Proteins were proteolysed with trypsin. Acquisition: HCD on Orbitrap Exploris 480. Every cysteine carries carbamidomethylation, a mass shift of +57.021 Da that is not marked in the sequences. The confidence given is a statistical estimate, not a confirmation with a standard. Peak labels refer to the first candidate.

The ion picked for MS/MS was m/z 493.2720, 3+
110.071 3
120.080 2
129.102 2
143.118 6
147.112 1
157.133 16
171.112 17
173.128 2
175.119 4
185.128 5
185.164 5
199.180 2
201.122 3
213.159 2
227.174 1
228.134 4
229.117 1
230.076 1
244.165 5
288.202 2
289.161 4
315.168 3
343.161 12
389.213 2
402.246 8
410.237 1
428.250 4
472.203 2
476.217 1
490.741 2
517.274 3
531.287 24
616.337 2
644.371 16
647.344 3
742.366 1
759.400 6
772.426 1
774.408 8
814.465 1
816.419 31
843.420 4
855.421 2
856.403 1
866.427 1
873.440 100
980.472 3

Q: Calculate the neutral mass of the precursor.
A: Using (m/z − 1.00728) × 3, the mass is 1476.794 Da.

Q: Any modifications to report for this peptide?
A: None to report.

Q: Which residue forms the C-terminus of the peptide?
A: Lysine (K).

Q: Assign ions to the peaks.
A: 147.112 is y1, 244.165 is y2, 428.250 is y4, 742.366 is y7, 843.420 is y8, 980.472 is y9, 490.741 is y9++, 647.344 is y12++, 185.128 is b2, 129.102 is y1-H2O, 410.237 is y4-H2O, 517.274 is b10-NH3++, 157.133 is a2, 110.071 is immonium H

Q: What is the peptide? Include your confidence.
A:
* ALSLIHTEANPSPK, very high
Apparently also in the isolation window: IGGDIEINR [z=2] - 171.112 is b2, 175.119 is y1, 228.134 is b3, 289.161 is y2, 343.161 is b4, 402.246 is y3, 531.287 is y4, 644.371 is y5, 759.400 is y6, 816.419 is y7, 873.440 is y8